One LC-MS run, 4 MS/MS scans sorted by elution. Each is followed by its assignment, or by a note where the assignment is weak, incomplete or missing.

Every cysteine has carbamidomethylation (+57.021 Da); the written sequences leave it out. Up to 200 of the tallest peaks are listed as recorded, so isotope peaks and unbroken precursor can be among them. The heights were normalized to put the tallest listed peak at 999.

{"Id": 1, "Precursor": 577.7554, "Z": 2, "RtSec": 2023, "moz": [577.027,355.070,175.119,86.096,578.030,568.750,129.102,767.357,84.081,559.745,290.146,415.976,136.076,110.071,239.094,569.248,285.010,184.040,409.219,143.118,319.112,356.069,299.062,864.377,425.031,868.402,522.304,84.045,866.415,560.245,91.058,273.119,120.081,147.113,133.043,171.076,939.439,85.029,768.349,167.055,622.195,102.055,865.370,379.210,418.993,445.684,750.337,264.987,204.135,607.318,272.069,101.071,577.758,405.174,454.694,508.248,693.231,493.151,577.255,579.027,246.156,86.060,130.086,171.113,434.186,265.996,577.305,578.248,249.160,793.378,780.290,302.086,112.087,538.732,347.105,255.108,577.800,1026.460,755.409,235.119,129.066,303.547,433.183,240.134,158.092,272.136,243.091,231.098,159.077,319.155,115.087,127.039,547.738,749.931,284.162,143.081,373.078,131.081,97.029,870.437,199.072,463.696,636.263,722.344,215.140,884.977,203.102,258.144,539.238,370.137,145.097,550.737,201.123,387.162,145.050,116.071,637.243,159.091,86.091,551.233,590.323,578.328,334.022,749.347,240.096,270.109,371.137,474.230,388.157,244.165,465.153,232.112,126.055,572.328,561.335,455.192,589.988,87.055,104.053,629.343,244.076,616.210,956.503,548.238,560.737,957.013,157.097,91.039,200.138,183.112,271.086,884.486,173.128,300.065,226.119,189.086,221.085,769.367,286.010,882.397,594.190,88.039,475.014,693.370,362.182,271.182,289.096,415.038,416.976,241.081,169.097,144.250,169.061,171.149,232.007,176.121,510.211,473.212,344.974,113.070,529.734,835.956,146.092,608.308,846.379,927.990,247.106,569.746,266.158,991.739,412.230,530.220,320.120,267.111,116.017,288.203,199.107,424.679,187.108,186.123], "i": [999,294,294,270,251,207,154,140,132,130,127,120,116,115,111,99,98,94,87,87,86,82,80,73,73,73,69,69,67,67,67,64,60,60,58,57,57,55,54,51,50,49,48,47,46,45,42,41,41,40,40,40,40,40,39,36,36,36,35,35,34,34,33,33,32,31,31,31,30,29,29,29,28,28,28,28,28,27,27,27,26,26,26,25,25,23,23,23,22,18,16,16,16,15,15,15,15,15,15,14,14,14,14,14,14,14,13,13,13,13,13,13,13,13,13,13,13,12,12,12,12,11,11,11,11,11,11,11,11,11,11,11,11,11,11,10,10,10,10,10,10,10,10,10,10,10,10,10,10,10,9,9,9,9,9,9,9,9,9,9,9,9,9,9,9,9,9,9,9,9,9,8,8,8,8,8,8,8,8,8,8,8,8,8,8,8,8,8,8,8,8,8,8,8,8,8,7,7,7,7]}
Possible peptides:
#1 QCVCVEGFR, probability 99%
Chemical formula: C47H75N15O15S2
Precursor error: -4.0 ppm
Cleavage: one end was not made by the enzyme
Residues whose order the peaks leave open: G7-F8
Annotation:
175.119	y1+
568.750	p-H2O++
767.357	y6+
569.248	p-H2O++ iso1
84.045	imm(E-H2O)
866.415	y7+
120.081	imm(F)
133.043	imm(C(cam))
102.055	imm(E)
379.210	y3+
750.337	y6-NH3+
607.318	y5+
272.069	b2-NH3+
101.071	a1+
577.758	p++
508.248	y4+
112.087	imm(R-NH3)
1026.460	y8+
158.092	y1-NH3+
749.347	y6-H2O+
271.086	b2-H2O+
362.182	y3-NH3+
289.096	b2+
176.121	y1+ iso1
569.746	p-H2O++ iso2

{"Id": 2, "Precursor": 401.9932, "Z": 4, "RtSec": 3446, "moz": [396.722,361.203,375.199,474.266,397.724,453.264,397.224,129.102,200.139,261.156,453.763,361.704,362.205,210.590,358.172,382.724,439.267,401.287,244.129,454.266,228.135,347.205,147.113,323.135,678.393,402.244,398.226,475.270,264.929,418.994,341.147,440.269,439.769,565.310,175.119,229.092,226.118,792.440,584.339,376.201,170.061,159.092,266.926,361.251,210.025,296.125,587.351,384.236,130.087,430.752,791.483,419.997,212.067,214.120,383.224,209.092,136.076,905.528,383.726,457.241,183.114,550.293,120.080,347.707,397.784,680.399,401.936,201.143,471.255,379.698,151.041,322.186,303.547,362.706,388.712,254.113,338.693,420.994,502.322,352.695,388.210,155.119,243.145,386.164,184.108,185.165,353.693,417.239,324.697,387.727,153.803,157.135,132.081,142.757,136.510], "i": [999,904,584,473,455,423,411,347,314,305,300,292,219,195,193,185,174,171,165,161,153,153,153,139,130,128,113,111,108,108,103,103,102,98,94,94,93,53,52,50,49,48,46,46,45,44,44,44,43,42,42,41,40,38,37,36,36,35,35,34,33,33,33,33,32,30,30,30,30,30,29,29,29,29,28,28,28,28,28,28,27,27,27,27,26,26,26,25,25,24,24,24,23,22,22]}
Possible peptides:
#1 NLKN[+0.9840]LHALILVNNK, probability 80%
#2 N[+0.9840]LKNLHALILVNNK, probability 15%
The fragments leave the site open.
Annotation under the best match:
396.722	b7++
361.203	b6++
375.199	y3+
474.266	y4+
453.264	b8++
397.224	b7++ iso1
129.102	y1-H2O+
200.139	a2+
261.156	y2+
453.763	b8++ iso1
361.704	b6++ iso1
362.205	b6++ iso2
358.172	y3-NH3+
244.129	y2-NH3+
454.266	b8++ iso2
228.135	b2+
147.113	y1+
475.270	y4+ iso1
229.092	NN internal
792.440	b7+
584.339	b5+
376.201	y3+ iso1
587.351	y5+
130.087	y1-NH3+
214.120	VN internal
905.528	b8+
457.241	y4-NH3+
201.143	a2+ iso1
471.255	b4+
322.186	LHA internal
362.706	b6++ iso3
388.210	b7-NH3++
243.145	y2-H2O+

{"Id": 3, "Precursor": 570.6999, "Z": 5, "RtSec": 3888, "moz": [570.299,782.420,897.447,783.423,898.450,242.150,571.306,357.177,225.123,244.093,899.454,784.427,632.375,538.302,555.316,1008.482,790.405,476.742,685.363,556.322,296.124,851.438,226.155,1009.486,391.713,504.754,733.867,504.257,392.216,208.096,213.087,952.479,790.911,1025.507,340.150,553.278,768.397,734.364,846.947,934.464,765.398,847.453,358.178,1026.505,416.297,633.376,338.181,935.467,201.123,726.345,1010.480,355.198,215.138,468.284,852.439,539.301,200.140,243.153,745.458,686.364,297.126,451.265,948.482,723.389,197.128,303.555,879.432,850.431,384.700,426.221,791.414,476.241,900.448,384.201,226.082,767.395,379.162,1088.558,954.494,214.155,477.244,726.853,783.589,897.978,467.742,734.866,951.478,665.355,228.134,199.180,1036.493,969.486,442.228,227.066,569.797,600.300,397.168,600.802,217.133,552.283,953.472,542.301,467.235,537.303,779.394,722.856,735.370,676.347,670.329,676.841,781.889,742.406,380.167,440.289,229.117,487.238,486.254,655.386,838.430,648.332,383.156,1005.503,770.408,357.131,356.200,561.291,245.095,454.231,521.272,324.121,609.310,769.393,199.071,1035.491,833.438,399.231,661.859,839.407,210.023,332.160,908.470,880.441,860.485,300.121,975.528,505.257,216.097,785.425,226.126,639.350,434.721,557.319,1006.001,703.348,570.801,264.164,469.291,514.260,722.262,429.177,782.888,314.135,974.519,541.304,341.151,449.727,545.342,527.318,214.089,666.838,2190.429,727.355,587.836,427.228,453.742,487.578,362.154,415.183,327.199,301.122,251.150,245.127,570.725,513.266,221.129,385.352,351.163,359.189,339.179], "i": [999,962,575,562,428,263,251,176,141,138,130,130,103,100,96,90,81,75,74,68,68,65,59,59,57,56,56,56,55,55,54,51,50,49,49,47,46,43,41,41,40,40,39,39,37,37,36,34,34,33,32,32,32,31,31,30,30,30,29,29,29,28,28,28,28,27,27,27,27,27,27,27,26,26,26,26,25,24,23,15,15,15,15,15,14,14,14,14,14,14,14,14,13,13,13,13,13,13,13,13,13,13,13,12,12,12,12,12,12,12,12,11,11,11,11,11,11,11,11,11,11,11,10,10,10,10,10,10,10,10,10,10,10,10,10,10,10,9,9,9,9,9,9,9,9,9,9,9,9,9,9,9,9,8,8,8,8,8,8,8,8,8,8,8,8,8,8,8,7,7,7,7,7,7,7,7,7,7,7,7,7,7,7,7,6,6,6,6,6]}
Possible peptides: not identified

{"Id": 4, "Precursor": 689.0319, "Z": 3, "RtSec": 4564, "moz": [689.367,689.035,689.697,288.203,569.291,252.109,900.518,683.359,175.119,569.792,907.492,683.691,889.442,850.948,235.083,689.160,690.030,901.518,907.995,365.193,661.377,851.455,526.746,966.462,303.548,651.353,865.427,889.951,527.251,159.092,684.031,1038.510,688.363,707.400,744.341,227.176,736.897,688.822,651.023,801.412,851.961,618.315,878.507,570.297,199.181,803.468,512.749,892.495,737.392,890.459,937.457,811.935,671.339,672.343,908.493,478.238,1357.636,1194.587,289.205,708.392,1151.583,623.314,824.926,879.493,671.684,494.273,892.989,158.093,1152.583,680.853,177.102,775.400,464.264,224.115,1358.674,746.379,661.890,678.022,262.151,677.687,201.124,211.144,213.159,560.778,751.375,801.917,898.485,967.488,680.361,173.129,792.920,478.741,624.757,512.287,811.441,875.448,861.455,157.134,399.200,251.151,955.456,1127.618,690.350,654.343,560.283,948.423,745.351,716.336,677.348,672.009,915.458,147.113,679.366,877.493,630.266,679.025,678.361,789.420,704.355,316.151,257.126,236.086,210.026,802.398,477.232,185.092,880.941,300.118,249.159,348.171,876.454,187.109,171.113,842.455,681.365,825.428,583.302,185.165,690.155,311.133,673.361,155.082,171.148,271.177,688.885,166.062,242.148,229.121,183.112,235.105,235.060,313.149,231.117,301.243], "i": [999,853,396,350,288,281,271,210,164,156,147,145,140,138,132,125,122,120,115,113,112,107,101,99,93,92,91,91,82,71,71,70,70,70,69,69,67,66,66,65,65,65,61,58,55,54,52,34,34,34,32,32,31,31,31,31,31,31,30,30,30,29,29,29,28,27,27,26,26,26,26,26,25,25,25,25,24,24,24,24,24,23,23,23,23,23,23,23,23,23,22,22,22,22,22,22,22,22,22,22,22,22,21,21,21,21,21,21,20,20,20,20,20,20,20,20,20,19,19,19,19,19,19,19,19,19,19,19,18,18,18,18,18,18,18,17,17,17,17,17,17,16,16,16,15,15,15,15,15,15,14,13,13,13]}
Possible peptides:
#1 NHLVEIPPNLPSSLVELR plus a potassium ion in place of a proton (+37.956 Da), site not determined, probability 90%
Annotation:
689.367	p+++ iso1
689.035	p+++
689.697	p+++ iso2
288.203	y2+
252.109	b2+
900.518	y8+
683.359	p-NH3+++
175.119	y1+
907.492	y16++
683.691	p-NH3+++ iso1
889.442	b16++
850.948	y15++
235.083	b2-NH3+
690.030	p+++ iso3
901.518	y8+ iso1
907.995	y16++ iso1
365.193	b3+
661.377	y12++
851.455	y15++ iso1
526.746	b9++
651.353	y17+++ iso1
889.951	b16++ iso1
527.251	b9++ iso1
684.031	p-NH3+++ iso2
744.341	b6+
651.023	y17+++
801.412	y14++
851.961	y15++ iso2
803.468	y7+
890.459	b16++ iso2
908.493	y16++ iso2
289.205	y2+ iso1
623.314	b11-NH3++
824.926	b15++
158.093	y1-NH3+
775.400	b14++
464.264	b4+
224.115	a2+
201.124	SL internal
211.144	IP internal
213.159	LV internal
801.917	y14++ iso1
898.485	y16-H2O++
173.129	SL-CO internal
792.920	y14-NH3++
251.151	HL internal
236.086	b2-NH3+ iso1
185.092	PS internal
880.941	b16-NH3++
348.171	b3-NH3+
842.455	y15-NH3++
825.428	b15++ iso1
583.302	b10++
185.165	LV-CO internal
271.177	y2-NH3+
183.112	SL-H2O internal

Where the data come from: Material from Homo sapiens was analysed. The sample: material: aortic valve leaflet; extract: 4 M guanidine hydrochloride extract (core matrisome), deglycosylated. Digestion was done with trypsin. Spectra from Q Exactive HF, fragmentation method HCD.